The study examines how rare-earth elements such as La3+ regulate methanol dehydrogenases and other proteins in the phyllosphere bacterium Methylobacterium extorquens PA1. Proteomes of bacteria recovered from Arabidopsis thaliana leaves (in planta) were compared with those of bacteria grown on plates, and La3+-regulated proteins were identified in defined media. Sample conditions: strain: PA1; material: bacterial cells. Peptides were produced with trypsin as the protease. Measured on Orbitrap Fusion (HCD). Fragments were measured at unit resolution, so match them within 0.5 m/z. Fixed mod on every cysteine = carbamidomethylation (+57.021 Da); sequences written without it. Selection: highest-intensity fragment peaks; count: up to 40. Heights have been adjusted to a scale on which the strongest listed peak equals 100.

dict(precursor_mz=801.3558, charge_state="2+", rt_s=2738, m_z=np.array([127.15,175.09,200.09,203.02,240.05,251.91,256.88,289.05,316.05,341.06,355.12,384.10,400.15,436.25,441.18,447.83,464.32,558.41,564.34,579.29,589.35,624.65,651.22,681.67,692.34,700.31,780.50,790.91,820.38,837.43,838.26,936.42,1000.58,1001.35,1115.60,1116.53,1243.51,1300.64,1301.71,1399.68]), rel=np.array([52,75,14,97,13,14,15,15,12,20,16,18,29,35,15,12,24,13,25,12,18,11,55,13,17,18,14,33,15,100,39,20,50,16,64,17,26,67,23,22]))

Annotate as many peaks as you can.
289.05 (y2 +NR), 436.25 (y3 +F), 564.34 (y4 +Q), 651.22 (y5 +S), 780.50 (y6 +E), 837.43 (y7 +G), 1000.58 (y8 +Y), 1115.60 (y9 +D), 558.41 (y9++), 1243.51 (y11 +GA), 1300.64 (y12 +G), 1399.68 (y13 +V), 700.31 (y13++), 203.02 (b2 +AM), 820.38 (y7-NH3), 341.06 (b4-H2O), 175.09 (y1 or a2), 838.26 (y7 iso1), 1116.53 (y9 iso1), 1301.71 (y12 iso1)

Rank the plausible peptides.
{"AMVGGADYGESQFNR": 0.99}

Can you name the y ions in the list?
y2, y3, y4, y5, y6, y7, y8, y9, y11, y12 and y13.